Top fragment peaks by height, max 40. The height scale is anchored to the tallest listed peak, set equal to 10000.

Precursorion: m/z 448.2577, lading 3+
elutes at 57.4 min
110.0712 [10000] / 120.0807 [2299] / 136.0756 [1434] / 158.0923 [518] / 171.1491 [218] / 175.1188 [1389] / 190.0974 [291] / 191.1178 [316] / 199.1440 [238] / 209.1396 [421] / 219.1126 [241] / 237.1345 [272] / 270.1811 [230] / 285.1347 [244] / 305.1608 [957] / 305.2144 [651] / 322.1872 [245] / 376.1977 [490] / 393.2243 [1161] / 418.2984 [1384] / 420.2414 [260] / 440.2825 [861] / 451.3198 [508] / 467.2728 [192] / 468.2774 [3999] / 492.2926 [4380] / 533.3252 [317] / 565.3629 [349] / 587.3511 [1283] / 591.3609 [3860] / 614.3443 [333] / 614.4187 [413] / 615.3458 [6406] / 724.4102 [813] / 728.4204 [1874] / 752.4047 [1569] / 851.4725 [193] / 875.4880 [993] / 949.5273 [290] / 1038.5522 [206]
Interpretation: [TMTpro]-YFHVVAFR
How sure: 99%
Elemental formula: C60[13C]7H96N14[15N]2O13 | Theoretical neutral mass: 1341.7518 Da | Error: -0.4 ppm | Matched intensity: 91% | Bond coverage: 7 of 7 | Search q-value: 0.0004 | Organism: Rattus norvegicus | Order not fixed by the main ion series: none
Fragment matches: 110.0712 is immonium H, 120.0807 is immonium F, 136.0756 is immonium Y, 158.0923 is y1-NH3, 171.1491 is int. VV-CO, 175.1188 is y1, 191.1178 is int. AF-CO, 199.1440 is int. VV, 209.1396 is int. HV-CO, 219.1126 is int. AF, 237.1345 is int. HV, 270.1811 is int. VVA, 285.1347 is int. FH, 305.1608 is y2-NH3, 305.2144 is whole tag, 322.1872 is y2, 376.1977 is y3-NH3, 393.2243 is y3, 440.2825 is a1, 468.2774 is b1, 492.2926 is y4, 587.3511 is a2, 591.3609 is y5, 615.3458 is b2, 724.4102 is a3, 728.4204 is y6, 752.4047 is b3, 851.4725 is b4, 875.4880 is y7

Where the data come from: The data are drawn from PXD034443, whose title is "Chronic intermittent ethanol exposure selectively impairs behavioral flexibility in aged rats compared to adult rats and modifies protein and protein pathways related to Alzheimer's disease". Sample source (organism): Rattus norvegicus. Sample details: material: hippocampus; time: young adult (8 weeks old at start); tmt mix: ethanol gavage and water gavage rats; fraction: 19. enzyme=trypsin. The instrument in this experiment was Q Exactive HF.